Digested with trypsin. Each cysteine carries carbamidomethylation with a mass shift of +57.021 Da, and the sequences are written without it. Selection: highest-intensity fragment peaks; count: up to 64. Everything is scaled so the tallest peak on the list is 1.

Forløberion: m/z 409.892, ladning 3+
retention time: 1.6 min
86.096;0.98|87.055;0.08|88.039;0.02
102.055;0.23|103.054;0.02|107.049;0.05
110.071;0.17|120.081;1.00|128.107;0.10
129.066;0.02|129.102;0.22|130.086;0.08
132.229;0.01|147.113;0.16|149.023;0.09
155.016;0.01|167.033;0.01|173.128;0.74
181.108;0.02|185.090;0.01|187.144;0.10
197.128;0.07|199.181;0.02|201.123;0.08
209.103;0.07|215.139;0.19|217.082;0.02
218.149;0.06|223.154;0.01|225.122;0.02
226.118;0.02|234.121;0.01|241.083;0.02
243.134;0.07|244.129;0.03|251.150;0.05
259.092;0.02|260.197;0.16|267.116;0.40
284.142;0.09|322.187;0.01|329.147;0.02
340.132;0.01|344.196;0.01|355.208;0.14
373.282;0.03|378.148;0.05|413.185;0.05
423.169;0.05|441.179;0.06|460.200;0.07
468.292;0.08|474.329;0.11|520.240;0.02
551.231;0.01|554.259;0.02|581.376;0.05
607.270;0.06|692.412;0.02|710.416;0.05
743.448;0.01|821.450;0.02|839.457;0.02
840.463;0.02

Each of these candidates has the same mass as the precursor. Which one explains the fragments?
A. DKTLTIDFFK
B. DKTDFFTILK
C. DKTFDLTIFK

Option: B; peptide: DKTDFFTILK.

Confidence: 99%
Ions assigned:
86.10 immonium L/I
88.04 a1
120.08 immonium F
129.10 y1-H2O
130.09 y1-NH3
147.11 y1
187.14 y3 2+
197.13 int. TI-H2O
215.14 int. TI
217.08 int. TD
226.12 b2-H2O
244.13 b2
260.20 y2
373.28 y3
460.20 b4
474.33 y4
607.27 b5